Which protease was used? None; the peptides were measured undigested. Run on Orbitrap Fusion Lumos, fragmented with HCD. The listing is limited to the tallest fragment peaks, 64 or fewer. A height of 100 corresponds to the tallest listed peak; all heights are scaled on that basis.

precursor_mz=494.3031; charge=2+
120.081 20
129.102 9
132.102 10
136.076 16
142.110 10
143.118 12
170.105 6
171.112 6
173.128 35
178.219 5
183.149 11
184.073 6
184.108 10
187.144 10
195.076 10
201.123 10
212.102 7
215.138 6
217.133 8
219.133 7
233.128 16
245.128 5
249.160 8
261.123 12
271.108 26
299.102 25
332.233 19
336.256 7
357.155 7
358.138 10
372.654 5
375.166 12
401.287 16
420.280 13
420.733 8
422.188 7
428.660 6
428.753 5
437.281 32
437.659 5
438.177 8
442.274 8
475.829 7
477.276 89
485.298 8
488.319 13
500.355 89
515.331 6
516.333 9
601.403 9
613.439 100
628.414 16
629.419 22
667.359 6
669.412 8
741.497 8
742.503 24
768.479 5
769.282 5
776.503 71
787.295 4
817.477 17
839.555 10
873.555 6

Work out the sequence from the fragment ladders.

For the precursor at m/z 494.3031 in charge state 2+, the neutral mass is 986.592 Da.

y series from the C-terminal end, starting value H2O + H+ (19.018):
y1 132.102: +113.084 = L/I
y3 401.287: +269.185 = possibly L/I + R
y4 500.355: +99.068 = V
y5 613.439: +113.084 = L/I
y6 776.503: +163.064 = Y
y7 873.555: +97.052 = P
The last y ion falls 114.04 short of MH+, which corresponds to N

b ions read from the N-terminal end; the starting point is a proton (1.007):
b2 212.102: +211.095 = possibly N + P
b3 375.166: +163.064 = Y

These steps get as far as NPYLV<gap 269.185>L, leaving the gaps open. Mass does not tell L from I, so L stands for either.

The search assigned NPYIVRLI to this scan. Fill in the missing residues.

269.185 Da is RL, whose residues add up to 269.185.
The peptide's calculated mass is 986.591 Da.

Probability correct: 0.99
Assignments: y1+ 132.10, y3+ 401.29, y4+ 500.36, y5+ 613.44, y6+ 776.50, y7+ 873.56, y7++ 437.28, b2+ 212.10, b3+ 375.17, b7++ 428.75, b2-NH3+ 195.08, b3-H2O+ 357.16, b3-NH3+ 358.14, a2+ 184.11, p-H2O++ 485.30, int PY-CO 233.13, int PY 261.12, immonium Y 136.08